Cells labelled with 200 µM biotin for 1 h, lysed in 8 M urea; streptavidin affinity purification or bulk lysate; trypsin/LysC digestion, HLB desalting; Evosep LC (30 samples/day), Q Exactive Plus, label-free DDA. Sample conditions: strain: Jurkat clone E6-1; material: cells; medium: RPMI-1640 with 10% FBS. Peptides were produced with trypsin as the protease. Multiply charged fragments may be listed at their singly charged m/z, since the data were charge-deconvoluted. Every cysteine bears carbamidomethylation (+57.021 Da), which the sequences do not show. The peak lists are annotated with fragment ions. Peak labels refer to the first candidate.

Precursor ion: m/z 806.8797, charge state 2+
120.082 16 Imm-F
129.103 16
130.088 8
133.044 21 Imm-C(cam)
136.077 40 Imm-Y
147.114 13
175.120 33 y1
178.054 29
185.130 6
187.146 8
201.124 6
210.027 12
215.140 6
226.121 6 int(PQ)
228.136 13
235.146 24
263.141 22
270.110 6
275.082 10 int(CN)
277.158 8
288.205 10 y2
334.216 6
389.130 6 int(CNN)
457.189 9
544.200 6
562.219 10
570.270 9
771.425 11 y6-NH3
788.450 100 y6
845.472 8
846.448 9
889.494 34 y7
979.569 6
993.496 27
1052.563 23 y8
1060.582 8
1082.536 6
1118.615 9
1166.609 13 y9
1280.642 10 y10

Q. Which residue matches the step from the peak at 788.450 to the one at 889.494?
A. Spacing 101.044 -> threonine (T), residue mass 101.048.

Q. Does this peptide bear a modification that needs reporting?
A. None to report.

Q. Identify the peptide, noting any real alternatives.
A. ATCNNYTPQFQLR
Assignment confidence: 99%

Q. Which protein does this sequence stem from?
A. Keratinocyte proline-rich protein (KPRP, Q5T749), residues 199 to 211.

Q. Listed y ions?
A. y1, y2, y6, y7, y8, y9 and y10.

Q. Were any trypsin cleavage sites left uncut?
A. Zero.

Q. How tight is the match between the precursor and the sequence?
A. The calculated m/z equals 806.8805; accordingly, the error equals -0.9 ppm.